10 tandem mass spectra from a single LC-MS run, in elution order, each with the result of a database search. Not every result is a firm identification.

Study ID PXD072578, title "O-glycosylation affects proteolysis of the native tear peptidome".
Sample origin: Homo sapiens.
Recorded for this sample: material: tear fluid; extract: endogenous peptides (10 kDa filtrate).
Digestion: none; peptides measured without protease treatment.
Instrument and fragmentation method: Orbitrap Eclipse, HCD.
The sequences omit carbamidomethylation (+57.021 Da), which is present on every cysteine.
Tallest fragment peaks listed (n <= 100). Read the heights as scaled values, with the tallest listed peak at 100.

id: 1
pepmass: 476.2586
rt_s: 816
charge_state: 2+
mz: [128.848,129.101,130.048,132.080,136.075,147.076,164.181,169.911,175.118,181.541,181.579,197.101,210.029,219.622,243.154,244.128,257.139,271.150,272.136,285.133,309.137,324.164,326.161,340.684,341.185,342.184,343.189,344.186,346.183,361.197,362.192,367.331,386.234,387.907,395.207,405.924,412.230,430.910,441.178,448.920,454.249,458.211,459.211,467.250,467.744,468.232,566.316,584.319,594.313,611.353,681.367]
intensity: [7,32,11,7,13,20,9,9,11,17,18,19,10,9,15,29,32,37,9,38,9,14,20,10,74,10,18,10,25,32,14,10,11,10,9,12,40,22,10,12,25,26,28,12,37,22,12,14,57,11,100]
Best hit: GGRPSRPPQ (80%)
Matched peaks: 147.076 = y1; 244.128 = y2; 341.185 = y3; 584.319 = y5; 681.367 = y6; 271.150 = b3; 130.048 = y1-NH3; 594.313 = b6-NH3; 346.183 = b7-NH3^2; 243.154 = a3; 467.250 = precursor-H2O^2; 467.744 = precursor-NH3^2

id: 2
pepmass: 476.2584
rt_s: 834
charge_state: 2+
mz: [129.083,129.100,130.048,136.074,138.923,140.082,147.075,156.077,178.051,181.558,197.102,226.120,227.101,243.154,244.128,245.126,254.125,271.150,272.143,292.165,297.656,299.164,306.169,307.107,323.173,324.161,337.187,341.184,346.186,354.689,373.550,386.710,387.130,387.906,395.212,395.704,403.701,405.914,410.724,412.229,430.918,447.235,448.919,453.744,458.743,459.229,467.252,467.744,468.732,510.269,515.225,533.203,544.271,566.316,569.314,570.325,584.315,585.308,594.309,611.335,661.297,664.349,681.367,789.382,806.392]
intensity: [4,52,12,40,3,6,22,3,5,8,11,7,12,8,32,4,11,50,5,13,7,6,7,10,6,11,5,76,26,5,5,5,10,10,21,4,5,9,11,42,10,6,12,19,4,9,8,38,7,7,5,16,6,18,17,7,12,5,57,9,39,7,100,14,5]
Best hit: GGRPSRPPQ (90%)
Matched peaks: 147.075 = y1; 244.128 = y2; 341.184 = y3; 584.315 = y5; 681.367 = y6; 271.150 = b3; 611.335 = b6; 306.169 = b6^2; 130.048 = y1-NH3; 227.101 = y2-NH3; 324.161 = y3-NH3; 664.349 = y6-NH3; 410.724 = y7-NH3^2; 254.125 = b3-NH3; 594.309 = b6-NH3; 297.656 = b6-NH3^2; 346.186 = b7-NH3^2; 243.154 = a3; 467.252 = precursor-H2O^2; 467.744 = precursor-NH3^2

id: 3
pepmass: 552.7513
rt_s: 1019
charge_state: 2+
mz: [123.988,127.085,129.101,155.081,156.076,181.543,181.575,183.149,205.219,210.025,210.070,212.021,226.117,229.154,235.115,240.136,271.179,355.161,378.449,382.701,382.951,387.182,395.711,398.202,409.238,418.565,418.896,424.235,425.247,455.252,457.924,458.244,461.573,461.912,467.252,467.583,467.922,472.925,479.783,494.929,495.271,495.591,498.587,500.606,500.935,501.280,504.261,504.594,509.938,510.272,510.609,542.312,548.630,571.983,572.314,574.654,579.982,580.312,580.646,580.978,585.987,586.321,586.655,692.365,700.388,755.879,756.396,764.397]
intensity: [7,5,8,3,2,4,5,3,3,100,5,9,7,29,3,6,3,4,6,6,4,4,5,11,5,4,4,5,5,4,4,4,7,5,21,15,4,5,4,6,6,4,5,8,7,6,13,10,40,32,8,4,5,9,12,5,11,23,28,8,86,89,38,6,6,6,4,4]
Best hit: not identified

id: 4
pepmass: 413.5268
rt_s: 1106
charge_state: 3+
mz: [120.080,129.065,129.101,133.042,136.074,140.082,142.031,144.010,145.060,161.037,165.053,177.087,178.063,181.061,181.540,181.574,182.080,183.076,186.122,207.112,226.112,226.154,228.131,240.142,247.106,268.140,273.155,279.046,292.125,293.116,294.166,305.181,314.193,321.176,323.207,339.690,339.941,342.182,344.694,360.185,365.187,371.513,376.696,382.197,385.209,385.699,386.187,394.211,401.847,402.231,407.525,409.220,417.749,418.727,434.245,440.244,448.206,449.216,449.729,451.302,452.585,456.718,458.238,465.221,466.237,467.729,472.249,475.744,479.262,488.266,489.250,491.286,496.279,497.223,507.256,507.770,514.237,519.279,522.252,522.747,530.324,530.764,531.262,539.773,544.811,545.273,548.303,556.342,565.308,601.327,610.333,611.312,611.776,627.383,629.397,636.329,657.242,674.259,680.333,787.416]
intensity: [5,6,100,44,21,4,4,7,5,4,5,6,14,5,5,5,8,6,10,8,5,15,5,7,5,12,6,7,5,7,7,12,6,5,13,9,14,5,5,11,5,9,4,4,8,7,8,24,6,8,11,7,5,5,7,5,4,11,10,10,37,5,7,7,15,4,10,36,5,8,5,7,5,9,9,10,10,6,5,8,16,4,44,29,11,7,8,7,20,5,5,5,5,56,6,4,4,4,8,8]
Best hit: CQNRDVRQY (99%)
Matched peaks: 182.080 = y1; 466.237 = y3; 565.308 = y4; 680.333 = y5; 418.727 = y6^2; 475.744 = y7^2; 539.773 = y8^2; 674.259 = b5; 465.221 = b7^2; 293.116 = y2-NH3; 449.216 = y3-NH3; 530.764 = y8-H2O^2; 531.262 = y8-NH3^2; 657.242 = b5-NH3; 133.042 = a1; 407.525 = precursor-H2O^3; 514.237 = internal-QNRD; 136.074 = imm(Y)
Probably co-isolated: SGKSFKAGVCPPKKSA (4+, m/z 412.97): 145.060 = b2; 177.087 = y2; 273.155 = b3; 305.181 = y3; 360.185 = b4; 507.256 = b5; 627.383 = y6; 787.416 = y7

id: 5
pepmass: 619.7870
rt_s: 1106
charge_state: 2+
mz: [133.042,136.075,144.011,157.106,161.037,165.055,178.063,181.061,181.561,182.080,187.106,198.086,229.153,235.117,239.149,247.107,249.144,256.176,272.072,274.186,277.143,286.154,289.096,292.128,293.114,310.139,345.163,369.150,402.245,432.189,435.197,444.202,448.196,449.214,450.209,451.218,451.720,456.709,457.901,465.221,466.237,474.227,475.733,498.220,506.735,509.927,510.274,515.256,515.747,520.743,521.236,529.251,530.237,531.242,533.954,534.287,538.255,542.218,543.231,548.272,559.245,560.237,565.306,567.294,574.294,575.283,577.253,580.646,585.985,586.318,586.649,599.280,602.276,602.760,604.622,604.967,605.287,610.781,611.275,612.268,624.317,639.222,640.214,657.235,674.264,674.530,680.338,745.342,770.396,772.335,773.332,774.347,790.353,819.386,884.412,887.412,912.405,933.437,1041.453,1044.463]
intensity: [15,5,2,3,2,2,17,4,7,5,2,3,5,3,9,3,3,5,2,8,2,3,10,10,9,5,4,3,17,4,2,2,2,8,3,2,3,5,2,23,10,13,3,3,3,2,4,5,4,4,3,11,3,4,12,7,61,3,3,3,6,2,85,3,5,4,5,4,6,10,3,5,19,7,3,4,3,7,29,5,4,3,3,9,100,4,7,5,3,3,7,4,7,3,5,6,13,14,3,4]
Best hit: CQNRDVRQY (98%)
Matched peaks: 182.080 = y1; 310.139 = y2; 466.237 = y3; 565.306 = y4; 680.338 = y5; 289.096 = b2; 559.245 = b4; 674.264 = b5; 773.332 = b6; 465.221 = b7^2; 529.251 = b8^2; 292.128 = y2-H2O; 293.114 = y2-NH3; 449.214 = y3-NH3; 548.272 = y4-NH3; 933.437 = y7-NH3; 272.072 = b2-NH3; 542.218 = b4-NH3; 657.235 = b5-NH3; 912.405 = b7-NH3; 456.709 = b7-NH3^2; 520.743 = b8-NH3^2; 133.042 = a1; 531.242 = a4; 745.342 = a6; 610.781 = precursor-H2O^2; 611.275 = precursor-NH3^2; 256.176 = internal-VR; 136.075 = imm(Y)

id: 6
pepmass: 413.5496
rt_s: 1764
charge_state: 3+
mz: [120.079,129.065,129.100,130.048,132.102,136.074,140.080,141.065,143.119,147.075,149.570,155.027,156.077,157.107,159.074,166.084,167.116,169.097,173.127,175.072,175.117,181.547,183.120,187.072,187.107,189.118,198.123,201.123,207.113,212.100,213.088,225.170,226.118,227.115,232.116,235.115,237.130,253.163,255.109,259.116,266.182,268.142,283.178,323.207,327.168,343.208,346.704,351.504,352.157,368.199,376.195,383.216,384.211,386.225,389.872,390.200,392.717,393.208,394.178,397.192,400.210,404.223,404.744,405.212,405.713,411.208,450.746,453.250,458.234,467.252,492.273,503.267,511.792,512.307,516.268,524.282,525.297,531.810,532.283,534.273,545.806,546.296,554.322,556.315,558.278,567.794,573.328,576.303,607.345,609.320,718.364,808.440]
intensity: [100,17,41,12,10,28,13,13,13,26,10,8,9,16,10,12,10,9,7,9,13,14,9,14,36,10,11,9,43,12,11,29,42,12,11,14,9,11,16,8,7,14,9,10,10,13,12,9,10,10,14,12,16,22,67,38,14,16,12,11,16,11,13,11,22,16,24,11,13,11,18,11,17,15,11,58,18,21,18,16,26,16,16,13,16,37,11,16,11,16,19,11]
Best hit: no peptide assigned

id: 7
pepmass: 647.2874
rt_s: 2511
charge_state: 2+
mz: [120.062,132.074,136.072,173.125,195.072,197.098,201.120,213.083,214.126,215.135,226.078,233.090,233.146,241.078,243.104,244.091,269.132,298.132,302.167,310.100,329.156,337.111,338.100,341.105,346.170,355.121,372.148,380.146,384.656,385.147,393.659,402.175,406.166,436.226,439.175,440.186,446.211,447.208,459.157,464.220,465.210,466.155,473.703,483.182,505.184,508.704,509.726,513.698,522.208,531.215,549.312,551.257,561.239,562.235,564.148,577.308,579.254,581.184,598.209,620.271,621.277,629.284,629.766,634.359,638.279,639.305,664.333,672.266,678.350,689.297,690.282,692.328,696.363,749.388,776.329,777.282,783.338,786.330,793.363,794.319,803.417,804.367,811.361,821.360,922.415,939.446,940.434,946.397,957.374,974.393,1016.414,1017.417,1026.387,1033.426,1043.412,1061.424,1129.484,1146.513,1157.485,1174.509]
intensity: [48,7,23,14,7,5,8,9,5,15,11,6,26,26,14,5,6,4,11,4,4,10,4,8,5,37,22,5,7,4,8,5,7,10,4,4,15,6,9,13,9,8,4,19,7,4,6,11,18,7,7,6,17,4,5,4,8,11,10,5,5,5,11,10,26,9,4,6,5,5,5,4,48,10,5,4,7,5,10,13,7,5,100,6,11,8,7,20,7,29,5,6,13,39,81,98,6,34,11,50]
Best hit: (pyro)-QENQDGRYSLT (98%)
Matched peaks: 233.146 = y2; 696.363 = y6; 939.446 = y8; 241.078 = b2; 355.121 = b3; 483.182 = b4; 598.209 = b5; 406.166 = b7^2; 974.393 = b8; 1061.424 = b9; 531.215 = b9^2; 1174.509 = b10; 215.135 = y2-H2O; 302.167 = y3-H2O; 678.350 = y6-H2O; 922.415 = y8-NH3; 337.111 = b3-H2O; 338.100 = b3-NH3; 466.155 = b4-NH3; 581.184 = b5-NH3; 957.374 = b8-NH3; 1043.412 = b9-H2O; 522.208 = b9-H2O^2; 1157.485 = b10-NH3; 213.083 = a2; 946.397 = a8; 1033.426 = a9; 1146.513 = a10; 638.279 = precursor-H2O^2; 244.091 = internal-EN; 329.156 = internal-DGR; 372.148 = internal-ENQ; 464.220 = internal-GRYS; 136.072 = imm(Y)

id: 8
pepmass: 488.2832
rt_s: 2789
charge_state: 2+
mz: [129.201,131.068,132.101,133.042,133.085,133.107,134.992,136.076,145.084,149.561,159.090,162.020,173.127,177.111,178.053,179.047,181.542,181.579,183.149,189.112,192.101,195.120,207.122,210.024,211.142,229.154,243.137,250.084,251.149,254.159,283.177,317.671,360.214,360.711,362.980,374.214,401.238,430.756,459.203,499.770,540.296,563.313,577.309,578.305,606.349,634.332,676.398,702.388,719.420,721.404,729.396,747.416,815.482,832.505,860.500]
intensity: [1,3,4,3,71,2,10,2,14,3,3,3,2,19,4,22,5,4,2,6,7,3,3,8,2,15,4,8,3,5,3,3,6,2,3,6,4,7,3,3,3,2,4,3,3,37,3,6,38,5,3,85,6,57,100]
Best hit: RPPPEGLLP (80%)
Matched peaks: 229.154 = y2; 254.159 = b2; 577.309 = b5; 634.332 = b6; 317.671 = b6^2; 747.416 = b7; 374.214 = b7^2; 860.500 = b8; 430.756 = b8^2; 211.142 = y2-H2O; 729.396 = b7-H2O; 719.420 = a7; 832.505 = a8

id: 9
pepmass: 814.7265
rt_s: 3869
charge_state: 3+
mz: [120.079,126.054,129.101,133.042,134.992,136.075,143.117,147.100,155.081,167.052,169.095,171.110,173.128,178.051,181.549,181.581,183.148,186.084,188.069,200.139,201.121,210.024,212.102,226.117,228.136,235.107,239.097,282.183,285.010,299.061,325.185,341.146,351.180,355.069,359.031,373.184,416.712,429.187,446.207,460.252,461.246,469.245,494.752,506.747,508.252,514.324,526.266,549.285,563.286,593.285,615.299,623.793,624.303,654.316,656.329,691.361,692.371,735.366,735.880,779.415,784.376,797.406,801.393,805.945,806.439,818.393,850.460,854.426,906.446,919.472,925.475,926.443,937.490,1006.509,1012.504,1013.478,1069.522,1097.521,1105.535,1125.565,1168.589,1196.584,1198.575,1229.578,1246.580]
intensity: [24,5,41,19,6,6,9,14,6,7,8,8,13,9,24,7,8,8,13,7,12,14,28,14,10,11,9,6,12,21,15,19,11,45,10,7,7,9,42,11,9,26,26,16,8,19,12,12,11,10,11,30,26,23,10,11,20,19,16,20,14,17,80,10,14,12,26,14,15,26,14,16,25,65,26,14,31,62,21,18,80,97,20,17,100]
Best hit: no reliable match

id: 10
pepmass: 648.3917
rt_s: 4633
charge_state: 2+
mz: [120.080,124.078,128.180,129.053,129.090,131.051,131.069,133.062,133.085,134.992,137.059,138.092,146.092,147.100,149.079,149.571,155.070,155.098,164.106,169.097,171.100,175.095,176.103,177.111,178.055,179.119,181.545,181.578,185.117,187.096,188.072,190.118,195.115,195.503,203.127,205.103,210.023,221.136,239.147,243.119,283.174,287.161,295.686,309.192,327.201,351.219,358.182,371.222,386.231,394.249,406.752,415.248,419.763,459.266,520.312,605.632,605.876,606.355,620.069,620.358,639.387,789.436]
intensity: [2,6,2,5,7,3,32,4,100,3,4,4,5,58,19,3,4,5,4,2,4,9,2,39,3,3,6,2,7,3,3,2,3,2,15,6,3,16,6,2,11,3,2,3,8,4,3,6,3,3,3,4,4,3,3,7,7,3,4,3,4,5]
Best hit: unidentified